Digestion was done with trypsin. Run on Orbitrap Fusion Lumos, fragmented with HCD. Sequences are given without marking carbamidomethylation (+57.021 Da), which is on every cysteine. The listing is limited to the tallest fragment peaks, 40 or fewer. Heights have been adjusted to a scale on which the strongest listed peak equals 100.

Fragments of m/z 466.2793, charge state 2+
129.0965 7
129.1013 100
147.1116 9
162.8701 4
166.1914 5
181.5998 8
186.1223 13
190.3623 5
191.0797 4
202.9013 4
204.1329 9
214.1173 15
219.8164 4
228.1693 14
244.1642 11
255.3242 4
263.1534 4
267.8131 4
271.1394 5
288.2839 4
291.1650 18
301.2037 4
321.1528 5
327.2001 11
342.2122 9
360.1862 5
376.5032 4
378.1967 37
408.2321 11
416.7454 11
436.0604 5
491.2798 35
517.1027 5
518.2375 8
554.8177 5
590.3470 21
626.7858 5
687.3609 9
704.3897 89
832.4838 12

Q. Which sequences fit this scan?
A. {"VKNVLSSGK": "confident"}

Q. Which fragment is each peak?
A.
| m/z | ion |
|---|---|
| 129.10 | y1-H2O |
| 147.11 | y1 |
| 186.12 | y2-H2O |
| 204.13 | y2 |
| 214.12 | internal-NV |
| 228.17 | b2 |
| 291.17 | y3 |
| 327.20 | internal-NVL |
| 342.21 | b3 |
| 360.19 | y4-H2O |
| 378.20 | y4 |
| 408.23 | y8-NH3^2+ |
| 416.75 | y8^2+ |
| 491.28 | y5 |
| 590.35 | y6 |
| 687.36 | y7-NH3 |
| 704.39 | y7 |
| 832.48 | y8 |

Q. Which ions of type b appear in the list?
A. b2 and b3.